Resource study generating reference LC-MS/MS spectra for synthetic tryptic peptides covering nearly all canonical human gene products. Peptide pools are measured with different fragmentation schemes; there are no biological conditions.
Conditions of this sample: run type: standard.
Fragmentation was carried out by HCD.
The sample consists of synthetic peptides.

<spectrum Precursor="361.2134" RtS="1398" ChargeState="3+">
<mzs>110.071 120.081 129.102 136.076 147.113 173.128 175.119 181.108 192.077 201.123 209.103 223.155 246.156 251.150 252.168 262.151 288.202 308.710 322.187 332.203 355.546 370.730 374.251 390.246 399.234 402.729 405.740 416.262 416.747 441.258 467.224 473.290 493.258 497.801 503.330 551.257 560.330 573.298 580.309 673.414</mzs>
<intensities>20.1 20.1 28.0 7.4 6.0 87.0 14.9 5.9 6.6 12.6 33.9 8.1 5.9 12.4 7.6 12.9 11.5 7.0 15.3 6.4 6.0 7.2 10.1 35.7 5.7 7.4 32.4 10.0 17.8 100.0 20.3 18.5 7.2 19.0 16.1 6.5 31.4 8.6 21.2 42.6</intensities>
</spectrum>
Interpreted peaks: 175.119 y1 +R, 246.156 y2 +A, 374.251 y3 +K, 560.330 y4 +W, 673.414 y5 +I, 405.740 y6^2 +H, 441.258 y7^2 +A, 497.801 y8^2 +L, 332.203 y8^3, 201.123 b2 +SL, 173.128 a2, 181.108 int(AH-CO), 209.103 int(AH), 223.155 int(HI-CO), 251.150 int(HI), 322.187 int(LAH), 110.071 immonium H
What it could be:
  SLAHIWKAR - near certain, 99%
PTMs: none
Precursor mass error: -0.8 ppm
Intensity explained: 61%